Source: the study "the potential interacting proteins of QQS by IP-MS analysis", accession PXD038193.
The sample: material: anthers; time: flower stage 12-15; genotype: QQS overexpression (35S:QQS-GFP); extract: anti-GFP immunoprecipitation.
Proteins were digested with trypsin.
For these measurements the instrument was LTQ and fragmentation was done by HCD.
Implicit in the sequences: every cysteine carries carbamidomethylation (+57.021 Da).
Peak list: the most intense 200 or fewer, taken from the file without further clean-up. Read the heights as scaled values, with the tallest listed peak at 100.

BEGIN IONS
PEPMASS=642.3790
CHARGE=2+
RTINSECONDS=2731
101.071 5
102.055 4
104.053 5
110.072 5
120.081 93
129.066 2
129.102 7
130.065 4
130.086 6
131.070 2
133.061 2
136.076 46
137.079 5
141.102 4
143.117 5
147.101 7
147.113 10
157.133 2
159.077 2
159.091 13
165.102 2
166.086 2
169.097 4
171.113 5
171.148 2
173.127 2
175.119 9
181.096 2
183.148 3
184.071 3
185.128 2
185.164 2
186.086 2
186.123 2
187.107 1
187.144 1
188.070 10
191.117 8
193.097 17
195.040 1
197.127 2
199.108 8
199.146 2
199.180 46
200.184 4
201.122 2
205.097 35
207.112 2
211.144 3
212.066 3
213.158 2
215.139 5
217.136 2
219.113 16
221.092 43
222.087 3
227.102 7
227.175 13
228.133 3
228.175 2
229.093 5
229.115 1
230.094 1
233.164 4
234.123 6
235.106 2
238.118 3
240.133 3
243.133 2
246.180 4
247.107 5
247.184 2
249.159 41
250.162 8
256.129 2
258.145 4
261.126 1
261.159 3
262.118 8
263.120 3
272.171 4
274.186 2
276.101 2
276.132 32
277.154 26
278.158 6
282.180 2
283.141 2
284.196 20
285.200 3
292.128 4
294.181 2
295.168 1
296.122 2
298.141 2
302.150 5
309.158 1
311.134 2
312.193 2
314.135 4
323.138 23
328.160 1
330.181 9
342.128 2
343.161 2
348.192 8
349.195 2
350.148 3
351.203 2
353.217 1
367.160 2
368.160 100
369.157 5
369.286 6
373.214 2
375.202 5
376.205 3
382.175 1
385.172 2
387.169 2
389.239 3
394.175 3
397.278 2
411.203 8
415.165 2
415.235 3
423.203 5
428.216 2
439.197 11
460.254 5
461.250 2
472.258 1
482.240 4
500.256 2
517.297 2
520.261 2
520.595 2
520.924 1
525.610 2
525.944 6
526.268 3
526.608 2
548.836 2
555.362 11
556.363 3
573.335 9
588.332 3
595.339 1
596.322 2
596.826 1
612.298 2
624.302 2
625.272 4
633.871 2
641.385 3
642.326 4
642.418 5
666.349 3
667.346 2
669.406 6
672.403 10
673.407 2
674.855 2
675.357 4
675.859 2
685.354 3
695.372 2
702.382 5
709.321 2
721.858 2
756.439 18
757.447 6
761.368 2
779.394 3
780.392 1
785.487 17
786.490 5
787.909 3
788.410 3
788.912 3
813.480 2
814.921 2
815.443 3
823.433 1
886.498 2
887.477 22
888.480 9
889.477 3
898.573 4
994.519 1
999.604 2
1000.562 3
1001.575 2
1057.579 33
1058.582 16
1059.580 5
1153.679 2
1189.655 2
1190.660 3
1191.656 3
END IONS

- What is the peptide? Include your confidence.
  #1 LIGLMSNPALVR | 99%

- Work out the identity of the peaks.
  104.053 -> M immonium, 175.119 -> y1, 199.180 -> a2, 200.184 -> a2+i, 227.175 -> b2, 274.186 -> y2, 284.196 -> b3, 285.200 -> b3+i, 369.286 -> a4, 397.278 -> b4, 555.362 -> y5, 556.363 -> y5+i, 633.871 -> parent-NH3^2, 669.406 -> y6, 756.439 -> y7, 757.447 -> y7+i, 887.477 -> y8, 888.480 -> y8+i, 889.477 -> y8+2i, 1000.562 -> y9, 1057.579 -> y10, 1058.582 -> y10+i, 1059.580 -> y10+2i

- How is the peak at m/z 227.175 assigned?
  The peak at m/z 227.175 is the ion b2, which here means the first 2 residues (LI), charge 1+.

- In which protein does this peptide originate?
  110 kDa U5 small nuclear ribonucleoprotein component CLO (CLO, Q9LNC5), residues 128 to 139; it is shared, with other genes numbering 8.

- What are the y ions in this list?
  y1, y2, y5, y6, y7, y8, y9 and y10.

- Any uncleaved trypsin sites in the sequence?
  No.